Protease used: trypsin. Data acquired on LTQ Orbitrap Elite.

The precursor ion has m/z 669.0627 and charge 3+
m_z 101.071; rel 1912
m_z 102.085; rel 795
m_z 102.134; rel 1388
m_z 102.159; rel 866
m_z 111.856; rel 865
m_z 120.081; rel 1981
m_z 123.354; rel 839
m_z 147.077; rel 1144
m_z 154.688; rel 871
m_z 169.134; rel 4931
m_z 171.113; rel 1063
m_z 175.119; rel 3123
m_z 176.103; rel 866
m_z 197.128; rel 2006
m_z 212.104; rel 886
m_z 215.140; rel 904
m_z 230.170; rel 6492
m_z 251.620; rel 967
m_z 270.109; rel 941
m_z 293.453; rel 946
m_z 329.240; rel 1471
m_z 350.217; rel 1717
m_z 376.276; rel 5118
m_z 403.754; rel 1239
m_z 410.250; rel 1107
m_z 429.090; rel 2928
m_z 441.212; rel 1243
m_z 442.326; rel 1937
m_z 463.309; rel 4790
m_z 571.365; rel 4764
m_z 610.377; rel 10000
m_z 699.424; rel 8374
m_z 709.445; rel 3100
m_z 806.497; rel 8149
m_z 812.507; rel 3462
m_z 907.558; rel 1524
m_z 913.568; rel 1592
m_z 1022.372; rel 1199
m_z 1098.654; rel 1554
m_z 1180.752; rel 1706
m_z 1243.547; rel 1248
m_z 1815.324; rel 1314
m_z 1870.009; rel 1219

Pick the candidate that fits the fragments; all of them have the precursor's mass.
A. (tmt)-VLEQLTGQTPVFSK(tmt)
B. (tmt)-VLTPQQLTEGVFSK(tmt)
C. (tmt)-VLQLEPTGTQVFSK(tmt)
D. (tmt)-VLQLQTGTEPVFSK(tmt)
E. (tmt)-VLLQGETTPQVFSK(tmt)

Candidate A: (tmt)-VLEQLTGQTPVFSK(tmt).

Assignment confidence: confident
Ion assignments: 101.071 is imm Q; 120.081 is imm F; 169.134 is PV-CO internal; 197.128 is PV internal; 215.140 is LT internal; 230.170 is tag ion; 329.240 is b1+; 376.276 is y1+; 403.754 is y5++; 442.326 is b2+; 463.309 is y2+; 571.365 is b3+; 610.377 is y3+; 699.424 is b4+; 709.445 is y4+; 806.497 is y5+; 812.507 is b5+; 907.558 is y6+; 913.568 is b6+